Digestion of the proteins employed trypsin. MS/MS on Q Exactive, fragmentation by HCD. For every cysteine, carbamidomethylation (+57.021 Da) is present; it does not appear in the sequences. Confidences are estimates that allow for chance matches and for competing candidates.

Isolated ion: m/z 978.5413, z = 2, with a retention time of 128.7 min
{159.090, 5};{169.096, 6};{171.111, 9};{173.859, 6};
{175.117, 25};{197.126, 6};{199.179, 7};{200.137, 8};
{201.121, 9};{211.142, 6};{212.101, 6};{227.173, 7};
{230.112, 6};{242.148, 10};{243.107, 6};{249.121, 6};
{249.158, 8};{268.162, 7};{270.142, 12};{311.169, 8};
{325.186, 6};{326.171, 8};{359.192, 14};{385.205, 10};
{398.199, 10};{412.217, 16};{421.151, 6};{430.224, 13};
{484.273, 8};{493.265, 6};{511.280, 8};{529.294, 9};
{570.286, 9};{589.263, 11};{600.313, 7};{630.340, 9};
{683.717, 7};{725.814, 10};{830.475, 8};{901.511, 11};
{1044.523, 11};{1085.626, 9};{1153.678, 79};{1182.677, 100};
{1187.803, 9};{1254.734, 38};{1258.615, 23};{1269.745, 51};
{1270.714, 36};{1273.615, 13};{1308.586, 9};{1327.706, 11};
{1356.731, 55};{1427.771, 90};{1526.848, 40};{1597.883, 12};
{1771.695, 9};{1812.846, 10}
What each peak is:
| m/z | ion |
|---|---|
| 175.117 | y1 +R |
| 830.475 | y7 |
| 901.511 | y8 +A |
| 1085.626 | y10 +AL |
| 1182.677 | y11 +P |
| 1356.731 | y13 +SS |
| 1427.771 | y14 +A |
| 1526.848 | y15 +V |
| 1597.883 | y16 +A |
| 359.192 | b4 |
| 430.224 | b5 +A |
| 529.294 | b6 +V |
| 270.142 | b3-H2O |
| 412.217 | b5-H2O |
| 511.280 | b6-H2O |
| 169.096 | int(PA) |
| 171.111 | int(AV) |
| 199.179 | int(LL-CO) |
| 201.121 | int(SI) |
| 227.173 | int(LL) |
| 242.148 | int(AAV) |
Possible peptides:
1. SSIAAVASSPALASLLVNER (probable, 90%)
PTMs: none
Chemical formula: C84H146N24O29
Monoisotopic mass: 1955.0688 Da
Intensity explained: 49%
Precursor neutral mass: 1955.068 Da
Order not shown by the fragments: S1-A4, A11-L12, S14-E19